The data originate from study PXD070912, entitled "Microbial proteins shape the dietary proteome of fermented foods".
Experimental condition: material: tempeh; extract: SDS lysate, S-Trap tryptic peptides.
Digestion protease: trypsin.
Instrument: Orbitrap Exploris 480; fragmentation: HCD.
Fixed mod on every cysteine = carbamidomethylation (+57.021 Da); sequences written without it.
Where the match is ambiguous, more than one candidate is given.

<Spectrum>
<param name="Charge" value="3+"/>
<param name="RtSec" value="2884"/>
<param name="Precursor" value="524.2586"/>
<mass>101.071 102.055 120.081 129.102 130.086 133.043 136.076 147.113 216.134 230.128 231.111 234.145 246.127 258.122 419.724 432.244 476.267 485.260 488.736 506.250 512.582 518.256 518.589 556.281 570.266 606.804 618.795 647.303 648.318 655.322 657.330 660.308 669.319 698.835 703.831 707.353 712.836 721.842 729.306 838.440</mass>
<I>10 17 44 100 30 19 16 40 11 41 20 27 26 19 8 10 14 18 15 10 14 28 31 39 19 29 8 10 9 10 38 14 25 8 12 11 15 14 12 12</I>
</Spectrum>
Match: QFT(-h2o)TCLSRYPTSK
Confidence: medium
Observed mass: 1569.754 Da
Assigned peaks:
mz,ion
101.07,a1
120.08,imm. F
129.10,y1-H2O
130.09,y1-NH3
133.04,imm. C(cam)
136.08,imm. Y
147.11,y1
216.13,y2-H2O
231.11,FT(-h2o) internal
234.15,y2
258.12,b2-H2O
419.72,y7++
432.24,y4
476.27,y8++
488.74,b8++
518.26,prec-H2O+++
518.59,prec-NH3+++
556.28,y9++
570.27,b9++
606.80,y10++
618.80,b10++
648.32,y11++
660.31,b11-H2O++
669.32,b11++
703.83,b12-H2O++
712.84,b12++
838.44,y7